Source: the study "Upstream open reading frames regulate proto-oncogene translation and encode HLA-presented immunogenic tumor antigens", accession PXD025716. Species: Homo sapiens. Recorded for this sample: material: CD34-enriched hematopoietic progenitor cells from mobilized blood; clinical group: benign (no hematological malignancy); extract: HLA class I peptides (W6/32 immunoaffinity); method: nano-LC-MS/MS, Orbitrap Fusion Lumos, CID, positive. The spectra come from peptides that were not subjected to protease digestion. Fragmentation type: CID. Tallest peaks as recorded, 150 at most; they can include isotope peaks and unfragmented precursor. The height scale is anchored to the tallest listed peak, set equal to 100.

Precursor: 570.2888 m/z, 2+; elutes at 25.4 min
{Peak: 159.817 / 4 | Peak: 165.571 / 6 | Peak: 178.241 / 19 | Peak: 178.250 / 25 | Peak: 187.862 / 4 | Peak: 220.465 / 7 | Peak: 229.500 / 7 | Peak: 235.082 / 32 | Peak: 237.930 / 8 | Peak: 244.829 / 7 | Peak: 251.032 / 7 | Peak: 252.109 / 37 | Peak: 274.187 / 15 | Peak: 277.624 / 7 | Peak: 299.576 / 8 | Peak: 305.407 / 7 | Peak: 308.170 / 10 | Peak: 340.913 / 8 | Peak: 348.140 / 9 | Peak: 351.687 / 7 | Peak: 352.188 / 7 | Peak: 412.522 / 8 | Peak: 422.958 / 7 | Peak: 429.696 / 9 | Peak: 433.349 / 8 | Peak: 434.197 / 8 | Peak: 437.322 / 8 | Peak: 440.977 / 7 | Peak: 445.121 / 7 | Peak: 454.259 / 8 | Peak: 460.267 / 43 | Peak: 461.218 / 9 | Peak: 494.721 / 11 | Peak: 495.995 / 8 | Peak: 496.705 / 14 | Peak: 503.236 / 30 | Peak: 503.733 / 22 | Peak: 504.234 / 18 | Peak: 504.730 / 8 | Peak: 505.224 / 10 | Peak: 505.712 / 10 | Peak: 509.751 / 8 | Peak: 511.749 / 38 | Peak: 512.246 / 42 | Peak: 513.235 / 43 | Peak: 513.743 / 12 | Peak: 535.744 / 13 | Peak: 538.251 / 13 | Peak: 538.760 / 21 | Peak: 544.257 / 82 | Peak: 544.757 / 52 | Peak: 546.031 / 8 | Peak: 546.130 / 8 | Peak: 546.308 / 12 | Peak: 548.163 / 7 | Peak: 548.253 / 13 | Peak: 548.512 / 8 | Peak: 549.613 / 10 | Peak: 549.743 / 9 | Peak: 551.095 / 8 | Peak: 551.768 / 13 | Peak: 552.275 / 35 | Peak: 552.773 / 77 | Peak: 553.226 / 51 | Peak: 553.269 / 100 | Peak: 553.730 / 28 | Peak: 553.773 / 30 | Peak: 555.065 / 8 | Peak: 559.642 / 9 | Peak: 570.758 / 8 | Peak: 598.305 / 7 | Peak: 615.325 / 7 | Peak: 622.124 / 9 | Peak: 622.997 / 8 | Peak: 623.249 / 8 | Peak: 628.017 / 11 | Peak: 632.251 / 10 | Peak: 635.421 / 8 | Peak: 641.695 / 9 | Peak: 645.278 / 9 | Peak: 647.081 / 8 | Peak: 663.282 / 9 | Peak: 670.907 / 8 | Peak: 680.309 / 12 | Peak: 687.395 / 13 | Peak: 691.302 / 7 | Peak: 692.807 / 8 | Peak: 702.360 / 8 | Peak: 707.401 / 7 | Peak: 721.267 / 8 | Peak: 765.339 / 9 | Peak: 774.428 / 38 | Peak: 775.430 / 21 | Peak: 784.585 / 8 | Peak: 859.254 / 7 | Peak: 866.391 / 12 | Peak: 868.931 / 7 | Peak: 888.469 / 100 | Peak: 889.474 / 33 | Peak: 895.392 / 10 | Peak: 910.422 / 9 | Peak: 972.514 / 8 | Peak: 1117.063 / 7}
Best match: NHNSQVWRV - secure
PTMs: none
Formula: C49H74N18O14
Theoretical neutral mass: 1138.5632 Da
Error: -0.1 ppm
Explained intensity: 31%
Backbone bonds with an ion: 6 of 8
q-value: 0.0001
Residues whose order the peaks leave open: N1-H2, Q5-V6
Annotation: 235.082 = b2-NH3+ | 252.109 = b2+ | 274.187 = y2+ | 348.140 = b3-H2O+ | 460.267 = y3+ | 503.236 = b8-NH3++ | 503.733 = b8-NH3++ iso1 | 504.234 = b8-NH3++ iso2 | 511.749 = b8++ | 512.246 = b8++ iso1 | 663.282 = b6-NH3+ | 680.309 = b6+ | 687.395 = y5+ | 774.428 = y6+ | 775.430 = y6+ iso1 | 866.391 = b7+ | 888.469 = y7+ | 889.474 = y7+ iso1